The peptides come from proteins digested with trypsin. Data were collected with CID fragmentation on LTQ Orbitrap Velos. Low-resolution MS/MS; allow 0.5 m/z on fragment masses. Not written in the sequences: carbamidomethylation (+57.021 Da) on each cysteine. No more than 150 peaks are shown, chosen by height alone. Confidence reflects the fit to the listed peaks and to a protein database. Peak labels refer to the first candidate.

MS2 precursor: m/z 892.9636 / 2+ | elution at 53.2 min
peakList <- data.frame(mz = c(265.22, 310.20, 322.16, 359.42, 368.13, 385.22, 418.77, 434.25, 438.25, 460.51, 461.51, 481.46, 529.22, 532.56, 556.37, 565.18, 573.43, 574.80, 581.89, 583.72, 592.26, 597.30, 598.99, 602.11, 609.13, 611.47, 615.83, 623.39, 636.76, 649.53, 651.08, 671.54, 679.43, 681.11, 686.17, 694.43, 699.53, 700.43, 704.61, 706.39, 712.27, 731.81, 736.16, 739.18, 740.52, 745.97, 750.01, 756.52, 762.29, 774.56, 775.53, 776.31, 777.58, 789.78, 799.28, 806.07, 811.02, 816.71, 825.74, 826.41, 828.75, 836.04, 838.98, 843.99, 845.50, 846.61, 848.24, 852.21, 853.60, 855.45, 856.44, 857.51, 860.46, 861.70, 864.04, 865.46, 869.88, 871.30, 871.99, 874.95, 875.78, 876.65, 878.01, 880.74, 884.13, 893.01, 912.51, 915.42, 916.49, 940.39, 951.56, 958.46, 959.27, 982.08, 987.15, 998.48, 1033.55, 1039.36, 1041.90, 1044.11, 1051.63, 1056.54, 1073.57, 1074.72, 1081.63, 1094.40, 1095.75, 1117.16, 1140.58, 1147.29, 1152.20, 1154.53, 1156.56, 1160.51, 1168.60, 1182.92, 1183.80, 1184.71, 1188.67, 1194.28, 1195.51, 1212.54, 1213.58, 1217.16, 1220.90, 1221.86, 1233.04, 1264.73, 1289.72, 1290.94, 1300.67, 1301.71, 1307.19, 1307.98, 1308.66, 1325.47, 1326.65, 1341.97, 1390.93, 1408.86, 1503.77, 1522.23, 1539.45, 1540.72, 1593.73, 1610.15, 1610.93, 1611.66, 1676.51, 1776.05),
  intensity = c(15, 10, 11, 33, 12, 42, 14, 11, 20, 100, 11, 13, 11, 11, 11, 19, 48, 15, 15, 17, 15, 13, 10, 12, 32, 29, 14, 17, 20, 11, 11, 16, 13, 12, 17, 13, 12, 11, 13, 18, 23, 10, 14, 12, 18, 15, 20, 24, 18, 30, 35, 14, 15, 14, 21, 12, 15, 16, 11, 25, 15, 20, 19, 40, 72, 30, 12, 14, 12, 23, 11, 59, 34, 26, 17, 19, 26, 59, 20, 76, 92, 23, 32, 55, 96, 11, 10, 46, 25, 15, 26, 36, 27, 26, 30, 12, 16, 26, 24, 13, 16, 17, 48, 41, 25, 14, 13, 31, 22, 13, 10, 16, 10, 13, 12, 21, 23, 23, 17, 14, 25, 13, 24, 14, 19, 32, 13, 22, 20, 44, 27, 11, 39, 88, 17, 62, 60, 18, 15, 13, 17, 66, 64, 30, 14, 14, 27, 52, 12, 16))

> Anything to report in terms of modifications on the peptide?
Modifications to report: none.

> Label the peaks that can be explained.
m/z 359.42: y3
m/z 460.51: y4
m/z 461.51: y4+i
m/z 565.18: b6
m/z 573.43: y5
m/z 694.43: b7-H2O
m/z 712.27: b7
m/z 799.28: b8
m/z 857.51: y16^2
m/z 884.13: parent-H2O^2
m/z 915.42: y8
m/z 916.49: y8+i
m/z 1073.57: y10
m/z 1074.72: y10+i
m/z 1195.51: b12-NH3
m/z 1212.54: b12
m/z 1308.66: b13-NH3
m/z 1325.47: b13
m/z 1326.65: b13+i
m/z 1593.73: b16-NH3
m/z 1610.93: b16

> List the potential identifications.
AATAYSFSADNLLTIAR (prob. 0.99)

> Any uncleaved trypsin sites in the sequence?
No site was missed.

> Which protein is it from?
Peptidase S8/S53 domain-containing protein (BN1708_008993, A0A0G4MWX0), residues 668 to 684 (other genes whose proteins hold it: 1).

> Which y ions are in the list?
y3, y4, y5, y8, y10 and y16.

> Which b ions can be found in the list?
b6, b7, b8, b12, b13 and b16.